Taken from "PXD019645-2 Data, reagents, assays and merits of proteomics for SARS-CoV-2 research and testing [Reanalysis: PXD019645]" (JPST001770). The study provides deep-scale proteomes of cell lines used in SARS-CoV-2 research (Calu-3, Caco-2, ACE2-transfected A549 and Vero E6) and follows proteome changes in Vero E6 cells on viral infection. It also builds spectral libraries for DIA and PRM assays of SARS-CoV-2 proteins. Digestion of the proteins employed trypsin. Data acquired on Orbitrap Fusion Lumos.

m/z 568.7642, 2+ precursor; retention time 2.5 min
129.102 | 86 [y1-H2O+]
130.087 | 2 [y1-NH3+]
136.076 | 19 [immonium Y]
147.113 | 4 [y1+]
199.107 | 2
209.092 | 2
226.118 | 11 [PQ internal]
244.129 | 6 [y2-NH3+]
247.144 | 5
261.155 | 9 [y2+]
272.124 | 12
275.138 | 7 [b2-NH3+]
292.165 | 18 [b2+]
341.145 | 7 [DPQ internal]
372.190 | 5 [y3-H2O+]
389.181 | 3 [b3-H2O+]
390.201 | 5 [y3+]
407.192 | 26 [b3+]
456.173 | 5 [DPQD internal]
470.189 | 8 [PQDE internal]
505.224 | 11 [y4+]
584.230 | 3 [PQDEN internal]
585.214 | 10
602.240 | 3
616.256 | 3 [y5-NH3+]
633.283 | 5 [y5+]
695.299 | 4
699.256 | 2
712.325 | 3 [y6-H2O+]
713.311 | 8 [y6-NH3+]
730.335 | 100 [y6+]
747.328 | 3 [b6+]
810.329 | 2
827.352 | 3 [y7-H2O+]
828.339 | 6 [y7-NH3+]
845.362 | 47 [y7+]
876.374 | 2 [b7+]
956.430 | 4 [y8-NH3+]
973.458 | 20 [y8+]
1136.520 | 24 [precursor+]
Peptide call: YKDPQDENK
Match confidence: 99%
Elemental formula: C48H73N13O19 | Theoretical neutral mass: 1135.5146 Da | Cleavages seen: 8 of 8 | Measured neutral mass: 1135.514 Da